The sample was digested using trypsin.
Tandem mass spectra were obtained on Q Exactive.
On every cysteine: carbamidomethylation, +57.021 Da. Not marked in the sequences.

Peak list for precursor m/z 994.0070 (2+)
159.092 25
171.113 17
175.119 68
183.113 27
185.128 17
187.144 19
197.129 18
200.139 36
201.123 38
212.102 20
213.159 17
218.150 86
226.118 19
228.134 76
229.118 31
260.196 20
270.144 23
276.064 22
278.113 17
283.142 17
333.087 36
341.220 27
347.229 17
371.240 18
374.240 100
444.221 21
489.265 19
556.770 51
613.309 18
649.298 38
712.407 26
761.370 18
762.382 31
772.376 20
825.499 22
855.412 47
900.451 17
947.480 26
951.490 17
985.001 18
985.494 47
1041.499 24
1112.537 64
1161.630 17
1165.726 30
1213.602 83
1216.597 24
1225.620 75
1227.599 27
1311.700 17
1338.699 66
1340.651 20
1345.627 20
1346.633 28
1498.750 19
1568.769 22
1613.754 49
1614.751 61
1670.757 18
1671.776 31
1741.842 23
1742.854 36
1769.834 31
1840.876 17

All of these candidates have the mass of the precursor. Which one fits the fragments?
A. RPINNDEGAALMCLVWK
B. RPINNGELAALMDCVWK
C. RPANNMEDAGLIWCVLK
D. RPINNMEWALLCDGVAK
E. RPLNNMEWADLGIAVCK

Answer: D, RPINNMEWALLCDGVAK.

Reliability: very high
Assigned peaks: 218.150 is y2 +AK, 374.240 is y4 +GV, 489.265 is y5 +D, 649.298 is y6 +C, 762.382 is y7 +L, 855.412 is b7, 1041.499 is b8 +W, 1112.537 is b9 +A, 556.770 is b9++, 1225.620 is b10 +L, 613.309 is b10++, 1338.699 is b11 +L, 1498.750 is b12 +C, 1613.754 is b13 +D, 1670.757 is b14 +G, 1769.834 is b15 +V, 1840.876 is b16 +A, 200.139 is y2-H2O, 201.123 is y2-NH3, 1741.842 is a15, 985.001 is precursor-H2O++, 985.494 is precursor-NH3++, 171.113 is internal-VA, 185.128 is internal-AL, 228.134 is internal-IN, 276.064 is internal-CD, 333.087 is internal-CDG, 159.092 is immonium W, 1614.751 is b13 isotope, 1742.854 is a15 isotope